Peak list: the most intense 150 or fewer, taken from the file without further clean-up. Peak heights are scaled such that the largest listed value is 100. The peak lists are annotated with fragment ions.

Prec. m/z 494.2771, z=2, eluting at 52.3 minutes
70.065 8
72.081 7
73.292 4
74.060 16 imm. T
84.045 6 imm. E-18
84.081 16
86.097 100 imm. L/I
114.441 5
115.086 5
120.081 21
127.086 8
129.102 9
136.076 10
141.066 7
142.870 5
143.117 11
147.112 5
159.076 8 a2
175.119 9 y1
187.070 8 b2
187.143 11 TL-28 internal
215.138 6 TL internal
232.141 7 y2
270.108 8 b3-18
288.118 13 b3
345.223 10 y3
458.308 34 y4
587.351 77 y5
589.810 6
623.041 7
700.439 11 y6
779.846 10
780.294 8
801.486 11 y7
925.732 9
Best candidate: ADTLELLGR, firm, 99%
PTMs: none
Molecular formula: C42H74N12O15
Backbone bonds with an ion: 7 of 8
Peptide ends: one end was not made by the enzyme

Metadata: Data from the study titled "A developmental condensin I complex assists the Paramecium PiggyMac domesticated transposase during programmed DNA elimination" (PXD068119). Sample source (organism): Paramecium tetraurelia. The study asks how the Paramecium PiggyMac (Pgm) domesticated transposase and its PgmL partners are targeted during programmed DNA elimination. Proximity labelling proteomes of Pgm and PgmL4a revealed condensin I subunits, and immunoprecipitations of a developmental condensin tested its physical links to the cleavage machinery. The proteins underwent trypsin digestion. MS instrument: timsTOF Pro 2.